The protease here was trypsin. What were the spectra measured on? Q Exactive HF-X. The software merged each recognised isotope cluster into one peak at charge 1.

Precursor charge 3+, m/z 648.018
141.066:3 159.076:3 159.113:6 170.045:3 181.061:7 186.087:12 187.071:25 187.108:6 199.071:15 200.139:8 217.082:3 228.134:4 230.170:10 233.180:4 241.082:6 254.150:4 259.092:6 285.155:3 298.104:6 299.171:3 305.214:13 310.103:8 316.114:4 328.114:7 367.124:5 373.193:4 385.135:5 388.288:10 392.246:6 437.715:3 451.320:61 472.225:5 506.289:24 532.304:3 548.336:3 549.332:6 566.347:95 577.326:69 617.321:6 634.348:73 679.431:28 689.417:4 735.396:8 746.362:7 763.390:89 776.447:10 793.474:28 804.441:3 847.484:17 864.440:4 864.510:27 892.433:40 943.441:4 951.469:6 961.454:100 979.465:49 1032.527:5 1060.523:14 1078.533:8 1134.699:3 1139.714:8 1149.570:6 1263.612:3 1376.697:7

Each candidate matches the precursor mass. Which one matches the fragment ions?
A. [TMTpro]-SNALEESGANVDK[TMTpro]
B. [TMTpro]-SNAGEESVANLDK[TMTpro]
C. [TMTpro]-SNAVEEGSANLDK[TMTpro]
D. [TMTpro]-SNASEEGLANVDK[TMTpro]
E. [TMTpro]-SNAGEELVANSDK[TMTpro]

(B)

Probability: 99%
Labelled peaks:
  451.32 y1
  566.35 y2
  679.43 y3
  793.47 y4
  864.51 y5
  392.25 b1
  506.29 b2
  577.33 b3
  634.35 b4
  763.39 b5
  892.43 b6
  979.47 b7
  1078.53 b8
  1149.57 b9
  1263.61 b10
  1376.70 b11
  548.34 y2-H2O
  776.45 y4-NH3
  847.48 y5-NH3
  617.32 b4-NH3
  746.36 b5-NH3
  961.45 b7-H2O
  1060.52 b8-H2O
  549.33 a3
  735.40 a5
  864.44 a6
  951.47 a7
  159.08 int GE-CO
  159.11 int SV-CO
  186.09 int NA
  187.07 int GE
  187.11 int SV
  199.07 int ES-H2O
  200.14 int NL-CO
  217.08 int ES
  228.13 int NL
  241.08 int EE-H2O
  259.09 int EE
  285.16 int VAN
  298.10 int GEE-H2O
  299.17 int ANL
  316.11 int GEE
  305.21 whole tag